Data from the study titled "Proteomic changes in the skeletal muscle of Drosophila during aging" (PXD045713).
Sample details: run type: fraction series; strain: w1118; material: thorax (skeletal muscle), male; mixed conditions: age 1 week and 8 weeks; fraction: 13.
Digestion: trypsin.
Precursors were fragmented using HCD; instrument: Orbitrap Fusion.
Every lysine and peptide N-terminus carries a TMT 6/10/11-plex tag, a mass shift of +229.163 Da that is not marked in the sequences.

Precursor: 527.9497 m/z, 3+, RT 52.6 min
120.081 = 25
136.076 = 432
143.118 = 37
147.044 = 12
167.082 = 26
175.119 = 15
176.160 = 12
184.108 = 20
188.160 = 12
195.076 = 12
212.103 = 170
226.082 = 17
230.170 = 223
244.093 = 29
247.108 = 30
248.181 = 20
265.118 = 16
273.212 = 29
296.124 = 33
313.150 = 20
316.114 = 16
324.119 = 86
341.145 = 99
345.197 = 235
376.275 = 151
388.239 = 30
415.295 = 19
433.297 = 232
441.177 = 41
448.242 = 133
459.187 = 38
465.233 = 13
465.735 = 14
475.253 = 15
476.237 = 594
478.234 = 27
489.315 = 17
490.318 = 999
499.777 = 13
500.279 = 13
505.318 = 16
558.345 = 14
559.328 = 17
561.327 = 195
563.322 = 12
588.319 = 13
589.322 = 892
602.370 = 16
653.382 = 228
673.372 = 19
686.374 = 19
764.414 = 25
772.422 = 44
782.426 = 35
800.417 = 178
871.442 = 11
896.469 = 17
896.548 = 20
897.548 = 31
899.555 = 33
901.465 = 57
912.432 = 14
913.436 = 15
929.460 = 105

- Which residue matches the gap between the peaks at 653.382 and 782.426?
  With a residue mass of 129.043, glutamate (E) matches the gap of 129.044.

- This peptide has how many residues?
  10 residues.

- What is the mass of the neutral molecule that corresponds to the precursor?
  From (m/z − 1.00728) × 3 we get 1580.827 Da.

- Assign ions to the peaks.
  m/z 376.275: y1 +K
m/z 433.297: y2 +G
m/z 490.318: y3 +G
m/z 653.382: y4 +Y
m/z 782.426: y5 +E
m/z 896.469: y6 +N
m/z 345.197: b1 +D
m/z 476.237: b2 +M
m/z 589.322: b3 +L
m/z 686.374: b4 +P
m/z 800.417: b5 +N
m/z 929.460: b6 +E
m/z 764.414: y5-18
m/z 912.432: b6-17
m/z 448.242: a2
m/z 561.327: a3
m/z 772.422: a5
m/z 901.465: a6
m/z 184.108: int(PN-28)
m/z 212.103: int(PN)
m/z 226.082: int(NE-18)
m/z 244.093: int(NE)
m/z 341.145: int(PNE)
m/z 136.076: Y immonium
m/z 230.170: tag ion
m/z 913.436: b6-17 13C

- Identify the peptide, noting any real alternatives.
  DMLPNEYGGK, secure

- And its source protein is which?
  RH61816p (Dmel\CG3091, Q9W503), residues 253 to 262; the same sequence is also encoded elsewhere (other genes: 1).

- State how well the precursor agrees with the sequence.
  The computed m/z is 527.9498; the error is therefore -0.1 ppm.

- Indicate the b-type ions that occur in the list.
  b1, b2, b3, b4, b5 and b6.